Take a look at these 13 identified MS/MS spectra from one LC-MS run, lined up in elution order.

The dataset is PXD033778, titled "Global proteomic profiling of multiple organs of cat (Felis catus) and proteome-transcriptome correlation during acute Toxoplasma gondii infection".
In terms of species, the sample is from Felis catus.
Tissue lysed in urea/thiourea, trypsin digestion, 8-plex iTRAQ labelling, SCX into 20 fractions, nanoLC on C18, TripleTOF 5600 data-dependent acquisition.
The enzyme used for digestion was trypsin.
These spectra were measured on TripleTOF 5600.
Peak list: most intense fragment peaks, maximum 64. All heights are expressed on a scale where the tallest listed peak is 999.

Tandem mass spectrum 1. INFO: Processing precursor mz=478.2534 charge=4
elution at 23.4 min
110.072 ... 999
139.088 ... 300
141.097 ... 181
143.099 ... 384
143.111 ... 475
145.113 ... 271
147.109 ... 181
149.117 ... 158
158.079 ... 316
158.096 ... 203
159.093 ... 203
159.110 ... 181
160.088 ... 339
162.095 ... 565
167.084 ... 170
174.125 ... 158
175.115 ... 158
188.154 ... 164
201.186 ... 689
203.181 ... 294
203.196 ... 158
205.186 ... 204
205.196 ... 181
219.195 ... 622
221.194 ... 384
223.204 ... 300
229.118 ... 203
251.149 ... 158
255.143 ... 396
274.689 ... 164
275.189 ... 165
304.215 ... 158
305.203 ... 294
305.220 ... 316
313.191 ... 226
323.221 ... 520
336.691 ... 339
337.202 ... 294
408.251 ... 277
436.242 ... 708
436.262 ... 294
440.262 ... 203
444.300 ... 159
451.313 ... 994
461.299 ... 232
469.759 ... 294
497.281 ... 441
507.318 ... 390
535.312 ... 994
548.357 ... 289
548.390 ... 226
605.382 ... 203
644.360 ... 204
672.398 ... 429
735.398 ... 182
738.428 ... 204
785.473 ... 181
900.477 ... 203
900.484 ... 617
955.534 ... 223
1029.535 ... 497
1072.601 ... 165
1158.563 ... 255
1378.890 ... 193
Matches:
  [iTRAQ8plex]-MVHIDEEM[Oxidation]GPK[iTRAQ8plex], probability 99%
Modifications: an iTRAQ 8-plex tag on the N-terminus, oxidation on M8 and an iTRAQ 8-plex tag on K11
Theoretical neutral mass: 1908.9899 Da
Source protein: Activity dependent neuroprotector homeobox (ADNP, A0ABI7ZFC1)
Protein's organism: Felis catus
Peak labels:
m/z 110.072: imm(H)
m/z 274.689: y2²⁺
m/z 336.691: b3²⁺
m/z 408.251: a1
m/z 436.242: b1
m/z 451.313: y1
m/z 507.318: a2
m/z 535.312: b2
m/z 548.357: y2
m/z 605.382: y3
m/z 735.398: y4-NH3
m/z 785.473: b4
m/z 900.484: b5
m/z 1029.535: b6
m/z 1158.563: b7

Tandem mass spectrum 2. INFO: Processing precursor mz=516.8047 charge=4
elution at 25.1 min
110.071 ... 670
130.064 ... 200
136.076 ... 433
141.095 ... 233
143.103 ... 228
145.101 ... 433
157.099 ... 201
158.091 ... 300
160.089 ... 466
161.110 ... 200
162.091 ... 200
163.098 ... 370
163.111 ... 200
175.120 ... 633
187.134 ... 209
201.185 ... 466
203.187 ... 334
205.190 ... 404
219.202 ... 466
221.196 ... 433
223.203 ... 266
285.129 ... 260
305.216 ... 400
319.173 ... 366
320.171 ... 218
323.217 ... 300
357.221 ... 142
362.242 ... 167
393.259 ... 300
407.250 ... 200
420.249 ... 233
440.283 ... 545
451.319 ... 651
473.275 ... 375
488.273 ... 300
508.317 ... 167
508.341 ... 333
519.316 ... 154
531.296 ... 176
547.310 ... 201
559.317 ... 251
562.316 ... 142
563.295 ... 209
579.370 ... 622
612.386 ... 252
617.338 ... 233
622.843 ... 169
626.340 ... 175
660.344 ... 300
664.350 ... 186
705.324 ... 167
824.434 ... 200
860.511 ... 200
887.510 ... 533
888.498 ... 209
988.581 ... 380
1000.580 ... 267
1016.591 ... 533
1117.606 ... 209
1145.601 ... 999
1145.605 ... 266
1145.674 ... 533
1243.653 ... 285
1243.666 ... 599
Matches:
  [iTRAQ8plex]-RLQGEGAEVQLAGK[iTRAQ8plex], probability 90%
Modifications: an iTRAQ 8-plex tag on the N-terminus and an iTRAQ 8-plex tag on K14
Theoretical neutral mass: 2063.1949 Da
Source protein: L-serine deaminase (SDSL, A0ABI7XTK5)
Protein's organism: Felis catus
Peak labels:
m/z 451.319: y1
m/z 473.275: b6²⁺
m/z 508.341: y2
m/z 579.370: y3
m/z 622.843: b9²⁺
m/z 988.581: a7
m/z 1016.591: b7
m/z 1145.605: b8

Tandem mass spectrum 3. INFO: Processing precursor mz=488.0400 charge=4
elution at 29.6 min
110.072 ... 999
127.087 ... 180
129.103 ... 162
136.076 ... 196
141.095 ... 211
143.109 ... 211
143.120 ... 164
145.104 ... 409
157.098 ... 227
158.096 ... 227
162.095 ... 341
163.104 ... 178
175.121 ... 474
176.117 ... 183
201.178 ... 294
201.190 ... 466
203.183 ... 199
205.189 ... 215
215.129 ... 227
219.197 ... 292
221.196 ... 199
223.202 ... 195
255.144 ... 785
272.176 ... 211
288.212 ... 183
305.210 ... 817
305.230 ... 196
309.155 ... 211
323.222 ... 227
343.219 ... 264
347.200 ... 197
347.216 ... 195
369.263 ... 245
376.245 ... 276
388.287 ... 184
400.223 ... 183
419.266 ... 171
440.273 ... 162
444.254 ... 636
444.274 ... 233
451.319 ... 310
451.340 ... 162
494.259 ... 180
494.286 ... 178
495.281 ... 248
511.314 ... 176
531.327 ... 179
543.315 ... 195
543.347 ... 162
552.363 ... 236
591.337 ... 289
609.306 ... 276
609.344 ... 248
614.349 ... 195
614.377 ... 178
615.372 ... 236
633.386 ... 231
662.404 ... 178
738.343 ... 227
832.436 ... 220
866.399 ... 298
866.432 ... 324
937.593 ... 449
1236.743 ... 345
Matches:
  [iTRAQ8plex]-K[iTRAQ8plex]AELEGVAVTAPR, probability 90%
Modifications: an iTRAQ 8-plex tag on the N-terminus and an iTRAQ 8-plex tag on K1
Theoretical neutral mass: 1948.1567 Da
Source protein: Coiled-coil domain containing 9 (CCDC9, A0ABI8AD80)
Protein's organism: Felis catus
Peak labels:
m/z 175.121: y1
m/z 255.144: y2-NH3
m/z 272.176: y2
m/z 369.263: b1²⁺
m/z 444.254: y4
m/z 543.315: y5
m/z 937.593: b3
m/z 1236.743: b6

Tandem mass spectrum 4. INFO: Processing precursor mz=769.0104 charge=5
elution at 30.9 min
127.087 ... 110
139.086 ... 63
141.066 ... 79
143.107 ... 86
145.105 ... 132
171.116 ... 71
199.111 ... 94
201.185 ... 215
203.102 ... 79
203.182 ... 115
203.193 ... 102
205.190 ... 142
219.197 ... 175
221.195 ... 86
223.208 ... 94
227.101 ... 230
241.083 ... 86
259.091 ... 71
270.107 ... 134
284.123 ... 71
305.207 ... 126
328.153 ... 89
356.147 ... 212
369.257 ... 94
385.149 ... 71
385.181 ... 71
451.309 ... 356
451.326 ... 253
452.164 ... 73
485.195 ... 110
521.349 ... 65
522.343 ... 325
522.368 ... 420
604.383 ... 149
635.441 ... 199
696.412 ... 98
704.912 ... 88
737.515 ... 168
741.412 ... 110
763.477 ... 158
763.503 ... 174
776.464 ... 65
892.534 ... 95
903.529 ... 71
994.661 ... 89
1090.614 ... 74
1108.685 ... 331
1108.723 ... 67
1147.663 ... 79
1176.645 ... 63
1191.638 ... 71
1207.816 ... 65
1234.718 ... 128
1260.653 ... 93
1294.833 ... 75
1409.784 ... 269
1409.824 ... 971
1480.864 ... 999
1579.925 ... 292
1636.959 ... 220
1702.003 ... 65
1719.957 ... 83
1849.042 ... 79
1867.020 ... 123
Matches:
  [iTRAQ8plex]-K[iTRAQ8plex]GSLNVSDAVGTEAAGGPEEESGPTEGALAK[iTRAQ8plex], probability 99%
Modifications: an iTRAQ 8-plex tag on the N-terminus, an iTRAQ 8-plex tag on K1 and an iTRAQ 8-plex tag on K31
Theoretical neutral mass: 3840.0157 Da
Source protein: Rho GTPase activating protein 45 (ARHGAP45, A0ABI8AA57)
Protein's organism: Felis catus
Peak labels:
m/z 241.083: internal EE-H2O
m/z 259.091: internal EE
m/z 284.123: internal GPE
m/z 328.153: internal PTE
m/z 356.147: internal PEE
m/z 369.257: b1²⁺
m/z 451.326: y1
m/z 604.383: b6²⁺
m/z 635.441: y3
m/z 696.412: b8-H2O²⁺
m/z 737.515: b1
m/z 763.503: y5
m/z 892.534: y6
m/z 994.661: b4
m/z 1108.685: b5
m/z 1147.663: y9
m/z 1234.718: y10
m/z 1409.824: b8
m/z 1480.864: b9
m/z 1579.925: b10
m/z 1636.959: b11
m/z 1719.957: b12-H2O
m/z 1849.042: b13-H2O
m/z 1867.020: b13

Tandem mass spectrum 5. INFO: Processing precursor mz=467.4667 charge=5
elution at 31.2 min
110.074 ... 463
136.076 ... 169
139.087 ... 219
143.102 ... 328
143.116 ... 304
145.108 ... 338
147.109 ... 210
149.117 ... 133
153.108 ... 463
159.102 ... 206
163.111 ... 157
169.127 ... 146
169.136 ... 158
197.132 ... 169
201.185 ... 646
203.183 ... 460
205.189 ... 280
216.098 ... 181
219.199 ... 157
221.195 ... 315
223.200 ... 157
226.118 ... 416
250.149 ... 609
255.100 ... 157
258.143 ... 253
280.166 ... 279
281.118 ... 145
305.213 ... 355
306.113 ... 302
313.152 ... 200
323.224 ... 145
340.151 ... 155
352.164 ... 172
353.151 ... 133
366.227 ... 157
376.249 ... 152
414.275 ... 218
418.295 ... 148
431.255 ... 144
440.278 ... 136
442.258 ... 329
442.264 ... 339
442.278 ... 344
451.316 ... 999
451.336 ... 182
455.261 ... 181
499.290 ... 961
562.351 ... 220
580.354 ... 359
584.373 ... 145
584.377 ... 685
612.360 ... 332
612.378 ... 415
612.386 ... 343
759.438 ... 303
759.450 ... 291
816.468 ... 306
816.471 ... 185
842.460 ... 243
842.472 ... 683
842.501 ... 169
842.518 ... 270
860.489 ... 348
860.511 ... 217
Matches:
  [iTRAQ8plex]-HGIFTPVTNPQSGLEK[iTRAQ8plex], probability 90%
Modifications: an iTRAQ 8-plex tag on the N-terminus and an iTRAQ 8-plex tag on K16
Theoretical neutral mass: 2332.3001 Da
Source protein: Plasminogen (PLG, A0ABI7ZLQ3)
Protein's organism: Felis catus
Peak labels:
m/z 110.074: imm(H)
m/z 250.149: b2²⁺
m/z 258.143: internal SGL
m/z 305.213: tag ion
m/z 313.152: internal TNP
m/z 414.275: a1
m/z 442.278: b1
m/z 451.316: y1
m/z 499.290: b2
m/z 562.351: y2-H2O
m/z 580.354: y2
m/z 584.377: a3
m/z 612.378: b3
m/z 759.450: b4
m/z 842.472: b5-H2O
m/z 860.489: b5

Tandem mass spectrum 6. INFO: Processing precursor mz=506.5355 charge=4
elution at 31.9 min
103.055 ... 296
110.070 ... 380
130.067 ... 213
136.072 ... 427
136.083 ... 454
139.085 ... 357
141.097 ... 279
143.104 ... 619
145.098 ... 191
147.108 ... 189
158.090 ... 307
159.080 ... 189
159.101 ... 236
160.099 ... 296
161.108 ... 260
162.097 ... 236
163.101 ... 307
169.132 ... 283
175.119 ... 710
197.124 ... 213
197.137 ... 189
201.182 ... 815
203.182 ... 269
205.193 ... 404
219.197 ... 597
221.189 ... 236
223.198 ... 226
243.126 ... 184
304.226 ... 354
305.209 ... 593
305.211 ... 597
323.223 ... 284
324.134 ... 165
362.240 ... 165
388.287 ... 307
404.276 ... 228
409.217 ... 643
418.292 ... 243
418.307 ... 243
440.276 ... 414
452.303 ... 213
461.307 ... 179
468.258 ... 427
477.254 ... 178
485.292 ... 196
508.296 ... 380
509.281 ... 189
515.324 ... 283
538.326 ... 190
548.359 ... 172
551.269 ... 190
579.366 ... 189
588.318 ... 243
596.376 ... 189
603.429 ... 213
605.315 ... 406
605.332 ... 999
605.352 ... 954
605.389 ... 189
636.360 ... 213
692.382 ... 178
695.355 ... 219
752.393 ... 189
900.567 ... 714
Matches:
  [iTRAQ8plex]-YK[iTRAQ8plex]EQNFPVFSR, probability 99%
Modifications: an iTRAQ 8-plex tag on the N-terminus and an iTRAQ 8-plex tag on K2
Theoretical neutral mass: 2022.1148 Da
Peak labels:
m/z 136.072: imm(Y)
m/z 158.090: y1-NH3
m/z 175.119: y1
m/z 305.211: tag ion
m/z 409.217: y3
m/z 440.276: a1
m/z 508.296: y4
m/z 588.318: y5-NH3
m/z 605.332: y5
m/z 636.360: b5²⁺
m/z 752.393: y6
m/z 900.567: b2

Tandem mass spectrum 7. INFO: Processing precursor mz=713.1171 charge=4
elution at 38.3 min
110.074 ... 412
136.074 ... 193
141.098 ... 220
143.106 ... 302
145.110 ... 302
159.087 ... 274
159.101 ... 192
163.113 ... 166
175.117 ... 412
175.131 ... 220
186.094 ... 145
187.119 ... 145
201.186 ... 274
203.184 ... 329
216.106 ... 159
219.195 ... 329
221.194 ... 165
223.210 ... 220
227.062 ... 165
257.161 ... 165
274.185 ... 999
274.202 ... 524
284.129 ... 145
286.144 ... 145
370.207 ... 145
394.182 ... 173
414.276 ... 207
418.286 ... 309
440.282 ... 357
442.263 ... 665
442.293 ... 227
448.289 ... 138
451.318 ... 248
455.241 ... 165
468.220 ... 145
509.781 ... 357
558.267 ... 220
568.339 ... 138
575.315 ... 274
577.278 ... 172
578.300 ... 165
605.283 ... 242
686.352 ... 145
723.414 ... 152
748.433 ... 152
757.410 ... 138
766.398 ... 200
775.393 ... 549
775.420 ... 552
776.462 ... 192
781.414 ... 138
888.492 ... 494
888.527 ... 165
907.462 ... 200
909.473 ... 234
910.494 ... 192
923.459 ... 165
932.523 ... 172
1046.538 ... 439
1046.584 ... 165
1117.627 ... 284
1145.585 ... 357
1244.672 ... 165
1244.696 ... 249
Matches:
  [iTRAQ8plex]-HPNQQHVVATGGQDGMLSIWDVR, probability 90%
Modifications: an iTRAQ 8-plex tag on the N-terminus
Theoretical neutral mass: 2848.4345 Da
Source protein: Nucleoporin 43 (NUP43, A0ABI7XIC3)
Protein's organism: Felis catus
Peak labels:
m/z 110.074: imm(H)
m/z 175.117: y1
m/z 257.161: y2-NH3
m/z 274.185: y2
m/z 394.182: internal QQH
m/z 414.276: a1
m/z 442.263: b1
m/z 455.241: b5²⁺
m/z 558.267: y4-NH3
m/z 757.410: y6-H2O
m/z 775.420: y6
m/z 781.414: b4
m/z 888.492: y7
m/z 907.462: b15-NH3²⁺
m/z 909.473: b5
m/z 1046.538: b6
m/z 1145.585: b7
m/z 1244.672: b8

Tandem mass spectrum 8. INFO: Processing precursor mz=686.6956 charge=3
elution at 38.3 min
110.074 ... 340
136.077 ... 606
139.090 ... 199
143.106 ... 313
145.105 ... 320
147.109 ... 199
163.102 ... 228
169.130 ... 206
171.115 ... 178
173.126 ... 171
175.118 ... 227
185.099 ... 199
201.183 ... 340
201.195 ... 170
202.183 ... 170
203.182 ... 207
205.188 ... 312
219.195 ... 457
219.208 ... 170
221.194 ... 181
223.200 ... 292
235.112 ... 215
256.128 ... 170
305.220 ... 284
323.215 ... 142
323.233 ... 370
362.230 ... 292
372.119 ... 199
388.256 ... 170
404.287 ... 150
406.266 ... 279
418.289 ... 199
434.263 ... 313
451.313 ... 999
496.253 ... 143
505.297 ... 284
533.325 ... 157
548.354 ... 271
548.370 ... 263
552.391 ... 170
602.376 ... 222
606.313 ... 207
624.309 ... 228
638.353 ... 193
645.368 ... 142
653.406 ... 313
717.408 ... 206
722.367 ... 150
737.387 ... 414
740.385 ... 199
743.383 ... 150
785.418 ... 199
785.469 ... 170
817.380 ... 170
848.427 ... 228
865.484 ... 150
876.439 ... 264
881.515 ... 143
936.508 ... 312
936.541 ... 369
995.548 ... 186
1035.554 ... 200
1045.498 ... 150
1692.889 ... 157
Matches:
  [iTRAQ8plex]-TPVGGC[Carbamidomethyl]FVAQLQTGYR, probability 99%
Modifications: an iTRAQ 8-plex tag on the N-terminus and carbamidomethylation on C6
Theoretical neutral mass: 2057.0671 Da
Source protein: Integrin subunit alpha 2b (ITGA2B, A0ABI7ZM89)
Protein's organism: Felis catus
Peak labels:
m/z 136.077: imm(Y)
m/z 175.118: y1
m/z 406.266: b1
m/z 496.253: y4
m/z 602.376: b3
m/z 624.309: y5
m/z 737.387: y6
m/z 848.427: y7-NH3
m/z 876.439: b6
m/z 936.508: y8
m/z 1035.554: y9

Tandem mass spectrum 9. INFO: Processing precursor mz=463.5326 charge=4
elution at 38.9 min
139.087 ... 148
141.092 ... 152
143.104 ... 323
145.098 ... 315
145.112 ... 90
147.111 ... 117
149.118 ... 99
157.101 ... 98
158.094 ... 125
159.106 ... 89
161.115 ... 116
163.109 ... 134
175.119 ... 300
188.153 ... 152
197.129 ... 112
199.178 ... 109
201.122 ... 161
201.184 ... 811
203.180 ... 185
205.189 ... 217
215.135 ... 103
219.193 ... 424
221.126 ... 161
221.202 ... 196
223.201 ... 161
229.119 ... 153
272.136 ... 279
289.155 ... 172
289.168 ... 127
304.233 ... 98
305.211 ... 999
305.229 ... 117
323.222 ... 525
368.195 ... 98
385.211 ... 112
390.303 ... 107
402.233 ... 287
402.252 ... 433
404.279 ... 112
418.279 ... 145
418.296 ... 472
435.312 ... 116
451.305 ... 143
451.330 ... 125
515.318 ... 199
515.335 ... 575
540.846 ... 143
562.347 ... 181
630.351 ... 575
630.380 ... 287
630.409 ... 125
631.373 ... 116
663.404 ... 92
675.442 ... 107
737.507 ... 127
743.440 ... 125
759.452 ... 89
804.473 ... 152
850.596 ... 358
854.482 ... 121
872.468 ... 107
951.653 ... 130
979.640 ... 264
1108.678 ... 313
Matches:
  [iTRAQ8plex]-LK[iTRAQ8plex]EEIDLLNR, probability 99%
Modifications: an iTRAQ 8-plex tag on the N-terminus and an iTRAQ 8-plex tag on K2
Theoretical neutral mass: 1850.1087 Da
Source protein: Pro-apoptotic WT1 regulator (PAWR, A0ABI7X3Y7)
Protein's organism: Felis catus
Peak labels:
m/z 158.094: y1-NH3
m/z 175.119: y1
m/z 272.136: y2-NH3
m/z 305.211: tag ion
m/z 390.303: a1
m/z 402.252: y3
m/z 418.296: b1
m/z 515.335: y4
m/z 630.351: y5
m/z 743.440: y6
m/z 804.473: internal K[iTRAQ8plex]EEI
m/z 850.596: b2
m/z 854.482: y7-H2O
m/z 951.653: a3
m/z 979.640: b3
m/z 1108.678: b4

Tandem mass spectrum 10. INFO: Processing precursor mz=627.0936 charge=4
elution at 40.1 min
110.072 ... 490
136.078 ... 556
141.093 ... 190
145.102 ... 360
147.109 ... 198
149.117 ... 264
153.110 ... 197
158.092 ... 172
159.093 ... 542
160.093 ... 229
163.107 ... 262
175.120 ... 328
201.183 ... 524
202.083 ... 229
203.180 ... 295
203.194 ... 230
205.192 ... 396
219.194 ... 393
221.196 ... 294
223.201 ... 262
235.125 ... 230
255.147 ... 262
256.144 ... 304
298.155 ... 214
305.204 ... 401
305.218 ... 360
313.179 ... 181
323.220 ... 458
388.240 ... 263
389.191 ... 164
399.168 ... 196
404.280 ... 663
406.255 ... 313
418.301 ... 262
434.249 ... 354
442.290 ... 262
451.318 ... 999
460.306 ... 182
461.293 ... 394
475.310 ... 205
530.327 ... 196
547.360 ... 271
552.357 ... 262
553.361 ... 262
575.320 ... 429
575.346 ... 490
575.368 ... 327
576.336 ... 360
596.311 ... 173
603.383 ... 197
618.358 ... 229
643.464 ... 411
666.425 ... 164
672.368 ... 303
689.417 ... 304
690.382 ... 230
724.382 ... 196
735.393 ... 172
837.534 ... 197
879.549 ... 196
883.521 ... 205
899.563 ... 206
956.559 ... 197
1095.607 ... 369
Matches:
  [iTRAQ8plex]-VGNPWDSNVLYGPLHTK[iTRAQ8plex], probability 90%
Modifications: an iTRAQ 8-plex tag on the N-terminus and an iTRAQ 8-plex tag on K17
Theoretical neutral mass: 2504.3637 Da
Source protein: aldehyde dehydrogenase (NAD(+)) (ALDH7A1, A0ABI7ZYH5)
Protein's organism: Felis catus
Peak labels:
m/z 110.072: imm(H)
m/z 136.078: imm(Y)
m/z 159.093: imm(W)
m/z 399.168: internal PWD
m/z 404.280: b1
m/z 451.318: y1
m/z 547.360: a3
m/z 552.357: y2
m/z 575.346: b3
m/z 689.417: y3
m/z 899.563: y5

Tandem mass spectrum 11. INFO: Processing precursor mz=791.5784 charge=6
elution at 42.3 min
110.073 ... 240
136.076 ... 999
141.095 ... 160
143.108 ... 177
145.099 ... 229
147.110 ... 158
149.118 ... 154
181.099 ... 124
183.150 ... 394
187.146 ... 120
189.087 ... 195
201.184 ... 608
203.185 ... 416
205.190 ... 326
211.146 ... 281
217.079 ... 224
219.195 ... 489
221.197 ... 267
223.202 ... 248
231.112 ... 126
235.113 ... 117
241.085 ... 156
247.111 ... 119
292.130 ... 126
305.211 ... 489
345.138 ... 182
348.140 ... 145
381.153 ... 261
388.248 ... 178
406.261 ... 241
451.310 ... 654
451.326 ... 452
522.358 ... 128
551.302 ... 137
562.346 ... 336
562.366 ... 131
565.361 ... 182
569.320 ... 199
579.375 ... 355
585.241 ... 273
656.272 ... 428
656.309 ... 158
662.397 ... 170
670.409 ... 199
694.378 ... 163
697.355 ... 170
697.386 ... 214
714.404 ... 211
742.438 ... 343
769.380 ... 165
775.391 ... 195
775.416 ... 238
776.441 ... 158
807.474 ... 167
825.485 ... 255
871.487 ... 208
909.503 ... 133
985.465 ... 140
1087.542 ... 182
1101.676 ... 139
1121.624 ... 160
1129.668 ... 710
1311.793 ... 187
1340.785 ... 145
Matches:
  [iTRAQ8plex]-TYQK[iTRAQ8plex]PIIQSEYGADTIAGFHQDPPLMFSEEYQK[iTRAQ8plex], probability 90%
Modifications: an iTRAQ 8-plex tag on the N-terminus, an iTRAQ 8-plex tag on K4 and an iTRAQ 8-plex tag on K33
Theoretical neutral mass: 4743.4299 Da
Source protein: Beta-glucuronidase (GUSB, O97524)
Protein's organism: Felis catus
Peak labels:
m/z 110.073: imm(H)
m/z 136.076: imm(Y)
m/z 292.130: internal YGA
m/z 305.211: tag ion
m/z 345.138: internal QSE
m/z 381.153: internal HQD
m/z 406.261: b1
m/z 451.326: y1
m/z 562.346: y2-NH3
m/z 569.320: b2
m/z 579.375: y2
m/z 670.409: b6²⁺
m/z 697.386: b3
m/z 742.438: y3
m/z 825.485: b9-H2O²⁺
m/z 871.487: y4
m/z 1087.542: y6
m/z 1129.668: b4

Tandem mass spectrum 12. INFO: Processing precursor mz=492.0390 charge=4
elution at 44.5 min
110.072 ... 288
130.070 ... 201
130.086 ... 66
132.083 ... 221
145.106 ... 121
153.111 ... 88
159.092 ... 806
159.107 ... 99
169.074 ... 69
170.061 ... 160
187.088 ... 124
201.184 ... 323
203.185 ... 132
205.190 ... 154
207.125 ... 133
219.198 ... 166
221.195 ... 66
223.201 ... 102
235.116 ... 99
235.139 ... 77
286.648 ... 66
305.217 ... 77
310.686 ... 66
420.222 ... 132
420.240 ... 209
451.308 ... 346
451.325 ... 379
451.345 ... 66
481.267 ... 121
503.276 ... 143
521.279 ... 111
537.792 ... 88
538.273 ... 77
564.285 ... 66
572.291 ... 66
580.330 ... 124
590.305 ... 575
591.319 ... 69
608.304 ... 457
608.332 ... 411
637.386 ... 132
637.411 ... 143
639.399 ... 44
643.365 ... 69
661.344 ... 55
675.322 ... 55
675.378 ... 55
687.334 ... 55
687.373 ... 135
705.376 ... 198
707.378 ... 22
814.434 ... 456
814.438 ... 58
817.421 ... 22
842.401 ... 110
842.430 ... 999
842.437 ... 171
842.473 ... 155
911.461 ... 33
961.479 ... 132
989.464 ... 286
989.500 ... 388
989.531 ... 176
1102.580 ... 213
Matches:
  [iTRAQ8plex]-DTSPHFLLLWK[iTRAQ8plex], probability 99%
Modifications: an iTRAQ 8-plex tag on the N-terminus and an iTRAQ 8-plex tag on K11
Theoretical neutral mass: 1964.1345 Da
Source protein: MHC class II antigen beta chain (FLA-DRB, A0A6F8X2W6)
Protein's organism: Felis catus
Peak labels:
m/z 110.072: imm(H)
m/z 159.092: imm(W)
m/z 310.686: y2-NH3²⁺
m/z 420.240: b1
m/z 451.325: y1
m/z 503.276: b2-H2O
m/z 521.279: b2
m/z 580.330: a3
m/z 590.305: b3-H2O
m/z 608.332: b8²⁺
m/z 637.386: y2
m/z 687.373: b4-H2O
m/z 705.376: b4
m/z 814.434: a5
m/z 842.430: b5
m/z 989.500: b6
m/z 1102.580: b7

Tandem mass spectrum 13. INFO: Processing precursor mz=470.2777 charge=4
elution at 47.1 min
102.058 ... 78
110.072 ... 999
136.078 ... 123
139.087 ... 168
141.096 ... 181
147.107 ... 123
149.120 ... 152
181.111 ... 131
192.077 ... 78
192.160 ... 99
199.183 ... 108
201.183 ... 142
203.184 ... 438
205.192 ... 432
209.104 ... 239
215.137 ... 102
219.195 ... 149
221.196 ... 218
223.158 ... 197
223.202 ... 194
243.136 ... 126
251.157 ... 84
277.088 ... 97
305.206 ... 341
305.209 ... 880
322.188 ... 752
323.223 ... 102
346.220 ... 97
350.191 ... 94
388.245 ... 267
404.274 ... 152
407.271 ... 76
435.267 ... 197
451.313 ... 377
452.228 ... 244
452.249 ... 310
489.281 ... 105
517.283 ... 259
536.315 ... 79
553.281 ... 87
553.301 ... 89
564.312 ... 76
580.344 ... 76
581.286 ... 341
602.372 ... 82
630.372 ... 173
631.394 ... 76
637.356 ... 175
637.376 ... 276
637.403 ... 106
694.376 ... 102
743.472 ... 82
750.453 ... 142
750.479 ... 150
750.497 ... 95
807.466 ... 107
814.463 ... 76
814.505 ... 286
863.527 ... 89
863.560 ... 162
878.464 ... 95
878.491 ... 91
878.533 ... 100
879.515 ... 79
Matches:
  [iTRAQ8plex]-M[Oxidation]ELLAHLLGEK[iTRAQ8plex], probability 99%
Modifications: an iTRAQ 8-plex tag on the N-terminus, oxidation on M1 and an iTRAQ 8-plex tag on K11
Theoretical neutral mass: 1877.0906 Da
Source protein: Glutathione S-transferase kappa (GSTK1, A0ABI7Y9Q5)
Protein's organism: Felis catus
Peak labels:
m/z 110.072: imm(H)
m/z 322.188: internal LAH
m/z 451.313: y1
m/z 452.249: b1
m/z 553.301: a2
m/z 581.286: b2
m/z 637.376: y3
m/z 694.376: b3
m/z 750.479: y4
m/z 807.466: b4
m/z 863.560: y5
m/z 878.491: b5